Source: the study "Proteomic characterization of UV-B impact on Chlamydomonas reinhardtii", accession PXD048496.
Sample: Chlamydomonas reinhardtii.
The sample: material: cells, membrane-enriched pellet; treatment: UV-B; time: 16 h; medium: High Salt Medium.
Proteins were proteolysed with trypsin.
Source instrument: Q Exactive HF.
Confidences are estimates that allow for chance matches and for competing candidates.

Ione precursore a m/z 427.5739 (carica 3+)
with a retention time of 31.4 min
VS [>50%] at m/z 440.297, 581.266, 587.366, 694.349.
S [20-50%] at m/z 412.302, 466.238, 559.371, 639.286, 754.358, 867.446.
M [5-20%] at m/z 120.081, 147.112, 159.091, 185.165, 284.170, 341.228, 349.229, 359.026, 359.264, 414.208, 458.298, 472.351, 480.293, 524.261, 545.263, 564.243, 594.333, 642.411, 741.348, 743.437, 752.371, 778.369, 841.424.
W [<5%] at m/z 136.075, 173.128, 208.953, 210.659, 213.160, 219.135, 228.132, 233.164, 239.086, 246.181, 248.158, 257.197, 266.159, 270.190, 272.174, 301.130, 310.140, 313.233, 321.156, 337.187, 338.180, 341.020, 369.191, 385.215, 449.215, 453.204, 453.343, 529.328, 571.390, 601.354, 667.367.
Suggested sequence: RLAVFIDRYQ (99%)
Mods: none; Molecular formula: C59H93N17O15; Theoretical neutral mass: 1279.7037 Da; Bond coverage: 7 of 9; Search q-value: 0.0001; Precursor neutral mass: 1279.700 Da; Order not fixed by the main ion series: R1-L2, Y9-Q10
Marked peaks:
120.08	immonium F
136.08	immonium Y
270.19	b2
310.14	y2
313.23	a3
341.23	b3
385.22	int IDR
412.30	a4
440.30	b4
449.22	y3-NH3
466.24	y3
559.37	a5
564.24	y4-NH3
581.27	y4
587.37	b5
694.35	y5
841.42	y6
Apparently also in the isolation window: INWLC[Carbamidomethyl]NPVHK (3+), giving y1 147.11, b2 228.13, y2 284.17, y4 480.29, y5 594.33, y6 754.36, y7 867.45